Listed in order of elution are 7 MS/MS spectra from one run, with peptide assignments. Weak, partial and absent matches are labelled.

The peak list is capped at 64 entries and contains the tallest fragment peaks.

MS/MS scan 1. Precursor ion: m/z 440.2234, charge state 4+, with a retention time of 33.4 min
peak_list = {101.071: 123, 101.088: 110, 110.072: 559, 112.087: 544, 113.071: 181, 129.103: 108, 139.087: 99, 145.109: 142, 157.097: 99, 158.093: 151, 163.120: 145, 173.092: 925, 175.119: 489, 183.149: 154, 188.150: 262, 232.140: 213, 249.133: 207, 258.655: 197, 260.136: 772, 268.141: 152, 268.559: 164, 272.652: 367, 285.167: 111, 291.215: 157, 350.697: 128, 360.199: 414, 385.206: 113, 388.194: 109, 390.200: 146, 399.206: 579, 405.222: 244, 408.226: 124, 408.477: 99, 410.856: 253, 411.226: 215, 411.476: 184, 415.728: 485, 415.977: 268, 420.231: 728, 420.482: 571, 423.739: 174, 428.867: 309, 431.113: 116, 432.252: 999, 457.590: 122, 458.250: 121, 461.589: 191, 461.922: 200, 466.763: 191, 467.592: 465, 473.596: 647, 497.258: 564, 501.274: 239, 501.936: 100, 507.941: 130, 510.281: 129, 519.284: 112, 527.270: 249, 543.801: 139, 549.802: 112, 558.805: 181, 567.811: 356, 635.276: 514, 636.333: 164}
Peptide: [iTRAQ4plex]-DQRPSS[Phospho]PIRHQGR
Conf.: 0.95
Formula: C66[13C]3H117N27[15N]O24P
From protein: Zinc finger CCCH domain-containing protein 13 (Zc3h13, E9Q784)
Precursor neutral mass: 1756.864 Da
Labelled peaks: 175.119 y1; 232.140 y2; 360.199 y3; 497.258 y4; 249.133 y4^2+; 432.252 y7^2+; 260.136 b1; 388.194 b2; 272.652 b3^2+; 158.093 y1-NH3; 636.333 y5-NH3; 423.739 y7-NH3^2+; 466.763 y8-H3PO4^2+; 510.281 y9-H3PO4^2+; 558.805 y10-H3PO4^2+; 527.270 b3-NH3; 399.206 b6-H3PO4^2+; 415.728 precursor-H3PO4^4+; 101.071 Q immonium; 110.072 H immonium; 112.087 R-NH3 immonium; 145.109 tag ion; 415.977 precursor-H3PO4^4+ 13C

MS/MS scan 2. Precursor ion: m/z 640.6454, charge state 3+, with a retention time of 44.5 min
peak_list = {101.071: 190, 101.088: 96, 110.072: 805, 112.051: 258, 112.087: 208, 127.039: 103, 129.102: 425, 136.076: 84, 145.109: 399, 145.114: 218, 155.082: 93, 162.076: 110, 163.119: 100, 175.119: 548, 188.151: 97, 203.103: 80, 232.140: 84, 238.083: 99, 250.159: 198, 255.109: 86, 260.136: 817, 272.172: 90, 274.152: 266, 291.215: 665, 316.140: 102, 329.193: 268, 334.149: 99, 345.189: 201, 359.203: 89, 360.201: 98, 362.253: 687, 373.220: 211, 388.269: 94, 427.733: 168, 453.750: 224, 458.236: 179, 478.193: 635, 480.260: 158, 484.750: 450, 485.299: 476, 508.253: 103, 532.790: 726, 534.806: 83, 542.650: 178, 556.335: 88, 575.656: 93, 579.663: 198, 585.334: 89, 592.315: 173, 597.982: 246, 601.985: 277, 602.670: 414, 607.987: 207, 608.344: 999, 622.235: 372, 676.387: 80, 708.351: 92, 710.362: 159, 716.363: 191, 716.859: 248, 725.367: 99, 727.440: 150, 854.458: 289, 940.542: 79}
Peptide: [iTRAQ4plex]-DIPGRESS[Phospho]PSNGHAK[iTRAQ4plex]
Conf.: 0.85
Other contenders: [iTRAQ4plex]-DIPGRES[Phospho]SPSNGHAK[iTRAQ4plex] (0.15)
Formula: C71[13C]6H127N24[15N]2O29P
From protein: Endonuclease/exonuclease/phosphatase family domain-containing protein 1 (Eepd1, Q3TGW2)
Precursor neutral mass: 1918.914 Da
Labelled peaks, assuming the first: 291.215 y1; 362.253 y2; 250.159 y3^2+; 556.335 y4; 854.458 y7; 427.733 y7^2+; 260.136 b1; 373.220 b2; 725.367 y13-H3PO4^2+; 484.750 b8-H3PO4^2+; 232.140 a1; 607.987 precursor-H3PO4^3+; 110.072 H immonium; 112.087 R-NH3 immonium; 145.109 tag ion

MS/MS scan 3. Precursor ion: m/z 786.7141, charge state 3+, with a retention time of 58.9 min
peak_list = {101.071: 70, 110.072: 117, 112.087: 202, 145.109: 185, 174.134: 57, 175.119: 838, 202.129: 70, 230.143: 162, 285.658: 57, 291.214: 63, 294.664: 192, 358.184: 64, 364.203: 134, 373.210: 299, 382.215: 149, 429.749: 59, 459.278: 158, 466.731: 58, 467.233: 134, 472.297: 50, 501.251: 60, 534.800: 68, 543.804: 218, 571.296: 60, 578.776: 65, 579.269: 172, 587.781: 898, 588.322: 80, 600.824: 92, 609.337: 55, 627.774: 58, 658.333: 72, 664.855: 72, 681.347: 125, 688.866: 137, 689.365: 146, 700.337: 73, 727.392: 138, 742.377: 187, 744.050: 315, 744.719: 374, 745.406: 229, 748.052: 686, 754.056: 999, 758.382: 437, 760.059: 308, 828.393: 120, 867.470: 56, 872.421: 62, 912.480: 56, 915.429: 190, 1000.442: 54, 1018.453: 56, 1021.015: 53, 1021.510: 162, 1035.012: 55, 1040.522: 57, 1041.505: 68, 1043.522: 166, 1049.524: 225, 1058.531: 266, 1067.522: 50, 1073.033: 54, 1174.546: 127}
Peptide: [iTRAQ4plex]-GSS[Phospho]K[iTRAQ4plex]DLLDNQSQEEQRR
Conf.: 0.55
Other contenders: [iTRAQ4plex]-GS[Phospho]SK[iTRAQ4plex]DLLDNQSQEEQRR (0.40)
From protein: Eukaryotic translation initiation factor 4 gamma 3 (Eif4g3, Q80XI3)
Precursor neutral mass: 2357.120 Da
Labelled peaks, assuming the first: 175.119 y1; 459.278 y3; 230.143 y3^2+; 588.322 y4; 294.664 y4^2+; 466.731 y7^2+; 1174.546 y9; 587.781 y9^2+; 758.382 y12^2+; 202.129 b1; 571.296 y4-NH3; 285.658 y4-H2O^2+; 700.337 y5-NH3; 828.393 y6-NH3; 915.429 y7-NH3; 578.776 y9-H2O^2+; 579.269 y9-NH3^2+; 358.184 b3-H3PO4; 745.406 b5-H3PO4; 373.210 b5-H3PO4^2+; 429.749 b6-H3PO4^2+; 543.804 b8-H3PO4^2+; 600.824 b9-H3PO4^2+; 664.855 b10-H3PO4^2+; 1043.522 b16-H3PO4^2+; 174.134 a1; 754.056 precursor-H3PO4^3+; 101.071 Q immonium; 112.087 R-NH3 immonium; 145.109 tag ion

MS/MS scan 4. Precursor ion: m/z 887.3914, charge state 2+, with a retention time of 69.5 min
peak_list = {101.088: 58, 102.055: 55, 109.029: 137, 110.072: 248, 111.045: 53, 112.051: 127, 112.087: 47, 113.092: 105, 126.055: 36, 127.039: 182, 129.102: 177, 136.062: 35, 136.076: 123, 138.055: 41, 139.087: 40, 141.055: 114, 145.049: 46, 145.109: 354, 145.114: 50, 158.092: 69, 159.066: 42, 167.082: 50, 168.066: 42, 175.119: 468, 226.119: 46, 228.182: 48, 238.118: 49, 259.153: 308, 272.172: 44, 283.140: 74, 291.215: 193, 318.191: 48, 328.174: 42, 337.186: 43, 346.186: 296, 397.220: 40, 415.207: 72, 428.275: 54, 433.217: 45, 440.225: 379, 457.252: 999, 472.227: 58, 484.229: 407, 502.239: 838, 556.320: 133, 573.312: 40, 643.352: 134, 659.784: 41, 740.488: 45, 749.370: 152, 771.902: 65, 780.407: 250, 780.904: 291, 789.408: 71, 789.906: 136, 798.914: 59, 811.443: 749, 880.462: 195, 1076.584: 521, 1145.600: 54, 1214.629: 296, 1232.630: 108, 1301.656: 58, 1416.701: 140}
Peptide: [iTRAQ4plex]-NSSS[Phospho]PVS[Phospho]PASVPGQR
Conf.: 0.98
Formula: C64[13C]3H114N21[15N]O30P2
From protein: Probable E3 ubiquitin-protein ligase IRF2BPL (Irf2bpl, Q8K3X4)
Precursor neutral mass: 1772.768 Da
Labelled peaks: 175.119 y1; 457.252 y4; 556.320 y5; 643.352 y6; 811.443 y8; 259.153 b1; 346.186 b2; 433.217 b3; 158.092 y1-NH3; 440.225 y4-NH3; 397.220 y8-H2O^2+; 880.462 y9-H3PO4; 1076.584 y11-H3PO4; 328.174 b2-H2O; 415.207 b3-H2O; 502.239 b4-H3PO4; 318.191 a2; 283.140 int PGQ; 112.087 R-NH3 immonium; 145.109 tag ion

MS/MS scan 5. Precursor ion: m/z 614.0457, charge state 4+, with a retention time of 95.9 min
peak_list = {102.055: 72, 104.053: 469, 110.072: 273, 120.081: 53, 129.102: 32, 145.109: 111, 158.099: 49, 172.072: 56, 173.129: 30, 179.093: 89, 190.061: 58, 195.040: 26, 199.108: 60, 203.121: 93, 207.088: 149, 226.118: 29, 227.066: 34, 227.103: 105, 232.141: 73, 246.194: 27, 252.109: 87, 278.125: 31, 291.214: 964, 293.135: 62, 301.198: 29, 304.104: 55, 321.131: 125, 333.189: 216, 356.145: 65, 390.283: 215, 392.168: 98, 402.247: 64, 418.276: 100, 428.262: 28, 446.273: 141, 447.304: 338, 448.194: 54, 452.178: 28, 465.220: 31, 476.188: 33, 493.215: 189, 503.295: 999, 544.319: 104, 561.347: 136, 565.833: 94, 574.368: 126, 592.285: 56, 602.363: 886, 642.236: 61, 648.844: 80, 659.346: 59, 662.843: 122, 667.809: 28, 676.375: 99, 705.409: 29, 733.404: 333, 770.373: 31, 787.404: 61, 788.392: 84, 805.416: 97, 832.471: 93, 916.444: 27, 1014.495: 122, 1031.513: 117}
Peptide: [iTRAQ4plex]-STIGVMVTAS[Phospho]HNPEEDNGVK[iTRAQ4plex]
Conf.: 0.65
Other contenders: [iTRAQ4plex]-STIGVMVT[Phospho]ASHNPEEDNGVK[iTRAQ4plex] (0.30)
From protein: Phosphoacetylglucosamine mutase (Pgm3, Q9CYR6)
Precursor neutral mass: 2452.154 Da
Labelled peaks, assuming the first: 291.214 y1; 390.283 y2; 447.304 y3; 561.347 y4; 676.375 y5; 805.416 y6; 1031.513 y8; 232.141 b1; 333.189 b2; 446.273 b3; 503.295 b4; 602.363 b5; 733.404 b6; 832.471 b7; 544.319 y4-NH3; 659.346 y5-NH3; 787.404 y6-H2O; 788.392 y6-NH3; 916.444 y7-H2O; 1014.495 y8-NH3; 428.262 b3-H2O; 662.843 b12-H3PO4^2+; 418.276 a3; 574.368 a5; 705.409 a6; 172.072 int NG; 199.108 int PE-CO; 227.103 int PE; 252.109 int HN; 356.145 int PEE; 642.236 int PEEDNG; 102.055 E immonium; 104.053 M immonium; 110.072 H immonium; 145.109 tag ion

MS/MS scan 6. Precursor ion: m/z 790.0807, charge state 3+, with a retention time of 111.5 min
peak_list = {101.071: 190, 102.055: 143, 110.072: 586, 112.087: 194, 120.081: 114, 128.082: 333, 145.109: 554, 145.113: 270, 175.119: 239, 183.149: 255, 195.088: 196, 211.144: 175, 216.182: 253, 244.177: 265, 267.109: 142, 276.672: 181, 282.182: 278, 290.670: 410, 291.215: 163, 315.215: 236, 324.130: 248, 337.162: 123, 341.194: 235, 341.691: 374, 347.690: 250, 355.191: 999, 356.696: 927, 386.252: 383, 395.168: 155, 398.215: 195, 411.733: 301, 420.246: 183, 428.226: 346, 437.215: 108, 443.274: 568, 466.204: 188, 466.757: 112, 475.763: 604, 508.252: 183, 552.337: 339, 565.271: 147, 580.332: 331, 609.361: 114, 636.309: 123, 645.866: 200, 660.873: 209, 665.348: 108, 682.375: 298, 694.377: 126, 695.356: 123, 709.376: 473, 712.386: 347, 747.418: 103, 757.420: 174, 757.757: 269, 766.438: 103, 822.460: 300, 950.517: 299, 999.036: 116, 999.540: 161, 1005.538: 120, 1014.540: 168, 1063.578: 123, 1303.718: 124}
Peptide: [iTRAQ4plex]-VAAGHELQPLAIVDQRPSS[Phospho]R
Conf.: 0.50
Other contenders: [iTRAQ4plex]-VAAGHELQPLAIVDQRPS[Phospho]SR (0.50)
From protein: Gap junction alpha-1 protein (Gja1, P23242)
Precursor neutral mass: 2367.220 Da
Labelled peaks, assuming the first: 175.119 y1; 244.177 b1; 315.215 b2; 386.252 b3; 443.274 b4; 580.332 b5; 290.670 b5^2+; 709.376 b6; 355.191 b6^2+; 822.460 b7; 411.733 b7^2+; 950.517 b8; 475.763 b8^2+; 428.226 y4-H3PO4; 712.386 y6-H3PO4; 356.696 y6-H3PO4^2+; 660.873 y12-H3PO4^2+; 466.757 b8-H2O^2+; 216.182 a1; 552.337 a5; 757.420 precursor-H3PO4^3+; 183.149 int PL-CO; 195.088 int GH; 211.144 int PL; 267.109 int HE; 282.182 int PLA; 324.130 int GHE; 337.162 int AAGH; 341.194 int RPS; 395.168 int AGHE; 437.215 int GHEL; 508.252 int HELQ; 609.361 int PLAIVD; 101.071 Q immonium; 102.055 E immonium; 110.072 H immonium; 112.087 R-NH3 immonium; 145.109 tag ion; 757.757 precursor-H3PO4^3+ 13C

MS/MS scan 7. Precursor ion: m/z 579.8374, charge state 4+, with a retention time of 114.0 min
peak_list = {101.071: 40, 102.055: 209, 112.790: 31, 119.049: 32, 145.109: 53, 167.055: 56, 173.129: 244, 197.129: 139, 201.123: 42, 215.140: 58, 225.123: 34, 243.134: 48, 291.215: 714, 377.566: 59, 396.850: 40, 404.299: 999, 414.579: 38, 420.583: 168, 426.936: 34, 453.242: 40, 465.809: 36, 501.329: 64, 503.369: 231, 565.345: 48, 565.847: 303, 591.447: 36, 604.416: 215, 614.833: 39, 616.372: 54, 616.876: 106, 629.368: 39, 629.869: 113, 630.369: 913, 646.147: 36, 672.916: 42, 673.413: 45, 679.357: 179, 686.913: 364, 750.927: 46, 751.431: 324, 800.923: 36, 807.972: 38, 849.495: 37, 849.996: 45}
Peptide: [iTRAQ4plex]-K[iTRAQ4plex]TK[iTRAQ4plex]S[Phospho]AAEELELTVLK[iTRAQ4plex]
Conf.: 0.70
Other contenders: [iTRAQ4plex]-K[iTRAQ4plex]T[Phospho]K[iTRAQ4plex]SAAEELELTVLK[iTRAQ4plex] (0.25)
From protein: Alpha-catulin (Ctnnal1, O88327)
Precursor neutral mass: 2315.320 Da
Labelled peaks, assuming the first: 291.215 y1; 404.299 y2; 503.369 y3; 604.416 y4; 614.833 b7^2+; 679.357 b8^2+; 453.242 b8^3+; 501.329 b2-NH3; 465.809 b5-H3PO4^2+; 565.847 b7-H3PO4^2+; 630.369 b8-H3PO4^2+; 686.913 b9-H3PO4^2+; 751.431 b10-H3PO4^2+; 807.972 b11-H3PO4^2+; 173.129 int TV-CO; 197.129 int LT-H2O; 201.123 int TV; 215.140 int LT; 225.123 int EL-H2O; 243.134 int EL; 102.055 E immonium; 145.109 tag ion

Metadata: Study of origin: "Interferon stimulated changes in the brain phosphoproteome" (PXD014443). organism=Mus musculus. The sample: material: primary astrocytes; extract: singly phosphorylated peptides; fraction: 2. Proteins were subjected to digestion with trypsin. The mass spectrometer used for acquisition was Q Exactive.